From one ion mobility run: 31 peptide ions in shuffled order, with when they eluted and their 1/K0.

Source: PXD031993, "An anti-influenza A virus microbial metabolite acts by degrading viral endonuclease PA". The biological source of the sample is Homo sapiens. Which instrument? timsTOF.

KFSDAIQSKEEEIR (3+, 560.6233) RT 22.0 min; 1/K0 = 0.867
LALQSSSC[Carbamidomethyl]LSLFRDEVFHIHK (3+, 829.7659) RT 63.5 min; 1/K0 = 1.042
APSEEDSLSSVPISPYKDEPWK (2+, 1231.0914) RT 53.6 min; 1/K0 = 1.325
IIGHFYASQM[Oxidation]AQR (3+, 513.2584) RT 21.0 min; 1/K0 = 0.790
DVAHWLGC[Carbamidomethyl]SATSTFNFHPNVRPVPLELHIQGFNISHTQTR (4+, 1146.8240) RT 75.6 min; 1/K0 = 1.105
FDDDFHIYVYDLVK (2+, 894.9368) RT 76.9 min; 1/K0 = 1.157
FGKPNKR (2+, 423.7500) RT 3.5 min; 1/K0 = 0.777
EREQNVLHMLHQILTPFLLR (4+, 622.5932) RT 85.2 min; 1/K0 = 0.865
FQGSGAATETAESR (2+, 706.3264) RT 10.0 min; 1/K0 = 0.970
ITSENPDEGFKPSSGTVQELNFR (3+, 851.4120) RT 45.7 min; 1/K0 = 0.950
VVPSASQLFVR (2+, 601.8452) RT 49.1 min; 1/K0 = 0.914
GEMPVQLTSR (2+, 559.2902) RT 31.1 min; 1/K0 = 0.879
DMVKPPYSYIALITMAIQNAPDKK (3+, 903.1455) RT 86.7 min; 1/K0 = 1.149
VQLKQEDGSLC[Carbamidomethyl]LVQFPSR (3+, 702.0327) RT 52.3 min; 1/K0 = 0.887
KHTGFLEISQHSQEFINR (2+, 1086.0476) RT 33.9 min; 1/K0 = 1.254
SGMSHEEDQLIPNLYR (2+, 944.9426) RT 48.6 min; 1/K0 = 1.139
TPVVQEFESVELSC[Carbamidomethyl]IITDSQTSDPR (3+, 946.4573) RT 80.3 min; 1/K0 = 1.167
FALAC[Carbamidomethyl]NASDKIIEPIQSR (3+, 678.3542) RT 49.1 min; 1/K0 = 0.932
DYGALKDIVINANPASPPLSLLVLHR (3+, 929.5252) RT 82.9 min; 1/K0 = 1.069
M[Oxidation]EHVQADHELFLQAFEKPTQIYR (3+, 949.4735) RT 54.7 min; 1/K0 = 1.138
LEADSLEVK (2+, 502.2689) RT 26.1 min; 1/K0 = 0.862
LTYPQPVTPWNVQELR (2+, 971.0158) RT 68.4 min; 1/K0 = 1.156
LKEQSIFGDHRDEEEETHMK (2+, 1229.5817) RT 18.3 min; 1/K0 = 1.280
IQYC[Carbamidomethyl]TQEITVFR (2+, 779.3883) RT 51.3 min; 1/K0 = 1.057
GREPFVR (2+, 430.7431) RT 10.4 min; 1/K0 = 0.780
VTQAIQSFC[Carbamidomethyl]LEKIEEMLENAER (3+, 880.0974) RT 83.8 min; 1/K0 = 1.019
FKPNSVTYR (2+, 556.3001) RT 12.9 min; 1/K0 = 0.897
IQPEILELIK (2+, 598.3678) RT 73.2 min; 1/K0 = 0.920
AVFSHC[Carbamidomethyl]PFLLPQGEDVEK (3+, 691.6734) RT 54.8 min; 1/K0 = 0.885
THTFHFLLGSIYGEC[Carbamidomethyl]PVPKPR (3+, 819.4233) RT 54.1 min; 1/K0 = 1.077
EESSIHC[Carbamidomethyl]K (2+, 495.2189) RT 5.5 min; 1/K0 = 0.817